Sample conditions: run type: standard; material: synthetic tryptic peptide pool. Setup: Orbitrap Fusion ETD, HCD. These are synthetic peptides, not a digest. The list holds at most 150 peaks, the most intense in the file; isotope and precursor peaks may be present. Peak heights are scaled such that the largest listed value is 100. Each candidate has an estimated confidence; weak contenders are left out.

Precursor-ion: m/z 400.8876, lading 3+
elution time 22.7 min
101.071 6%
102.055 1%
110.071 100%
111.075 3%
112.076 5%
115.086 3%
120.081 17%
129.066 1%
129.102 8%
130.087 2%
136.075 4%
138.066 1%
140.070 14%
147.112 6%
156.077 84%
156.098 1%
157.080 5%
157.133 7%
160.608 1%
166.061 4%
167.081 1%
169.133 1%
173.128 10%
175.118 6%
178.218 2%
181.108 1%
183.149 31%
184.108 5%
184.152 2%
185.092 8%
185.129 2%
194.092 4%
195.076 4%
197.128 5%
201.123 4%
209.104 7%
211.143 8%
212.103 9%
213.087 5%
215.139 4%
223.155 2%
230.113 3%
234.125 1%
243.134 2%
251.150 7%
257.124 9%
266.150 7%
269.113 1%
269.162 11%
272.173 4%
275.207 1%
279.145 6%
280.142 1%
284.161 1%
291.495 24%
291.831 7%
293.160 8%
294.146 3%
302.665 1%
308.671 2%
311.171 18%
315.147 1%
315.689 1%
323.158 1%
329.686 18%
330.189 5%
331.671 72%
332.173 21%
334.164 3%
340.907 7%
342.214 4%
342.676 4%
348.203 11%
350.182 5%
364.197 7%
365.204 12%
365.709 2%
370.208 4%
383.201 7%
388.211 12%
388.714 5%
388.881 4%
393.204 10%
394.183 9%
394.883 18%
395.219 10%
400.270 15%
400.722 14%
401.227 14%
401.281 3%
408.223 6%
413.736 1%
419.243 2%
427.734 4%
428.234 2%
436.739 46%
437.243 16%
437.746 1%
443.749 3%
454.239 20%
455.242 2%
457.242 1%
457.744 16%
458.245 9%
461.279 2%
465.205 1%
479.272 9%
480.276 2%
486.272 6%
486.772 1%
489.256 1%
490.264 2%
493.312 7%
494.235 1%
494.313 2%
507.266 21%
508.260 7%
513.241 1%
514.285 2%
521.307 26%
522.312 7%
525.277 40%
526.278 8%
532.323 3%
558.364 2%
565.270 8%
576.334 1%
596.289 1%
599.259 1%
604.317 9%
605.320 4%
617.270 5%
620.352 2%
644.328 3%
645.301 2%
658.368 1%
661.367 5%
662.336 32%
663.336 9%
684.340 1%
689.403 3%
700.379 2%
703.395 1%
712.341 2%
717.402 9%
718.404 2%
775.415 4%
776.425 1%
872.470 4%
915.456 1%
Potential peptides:
1. QTVPIHAANLH - 0.99
Mods: none
Chemical formula: C53H85N17O15
Calculated monoisotopic mass: 1199.6411 Da
Matched intensity: 70%
Cleavages seen: 9 of 10
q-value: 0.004
Neutral mass: 1199.641 Da
Specificity: one end was not made by the enzyme
Peak identities:
156.077,y1
269.162,y2
383.201,y3
454.239,y4
525.277,y5
662.336,y6
331.671,y6++
775.415,y7
388.211,y7++
872.470,y8
436.739,y8++
291.495,y8+++
486.272,y9++
230.113,b2
138.066,y1-H2O
251.150,y2-H2O
645.301,y6-NH3
323.158,y6-NH3++
212.103,b2-H2O
213.087,b2-NH3
311.171,b3-H2O
408.223,b4-H2O
521.307,b5-H2O
658.368,b6-H2O
329.686,b6-H2O++
365.204,b7-H2O++
915.456,b9-NH3
457.744,b9-H2O++
514.285,b10-H2O++
101.071,a1
394.883,p-H2O+++
169.133,int. VP-CO
173.128,int. TV-CO
181.108,int. HA-CO
183.149,int. PI-CO
197.128,int. VP
201.123,int. TV
209.104,int. HA
211.143,int. PI
257.124,int. AAN
280.142,int. HAA
348.203,int. PIH
370.208,int. AANL
394.183,int. HAAN
419.243,int. PIHA
604.317,int. PIHAAN
110.071,imm. H
111.075,imm. H iso1
157.080,y1 iso1
184.152,int. PI-CO iso1
291.831,y8+++ iso1
330.189,b6-H2O++ iso1
332.173,y6++ iso1
365.709,b7-H2O++ iso1
388.714,y7++ iso1
395.219,p-H2O+++ iso1
437.243,y8++ iso1
437.746,y8++ iso2
455.242,y4 iso1
458.245,b9-H2O++ iso1
486.772,y9++ iso1
522.312,b5-H2O iso1
526.278,y5 iso1
605.320,int. PIHAAN iso1
663.336,y6 iso1
776.425,y7 iso1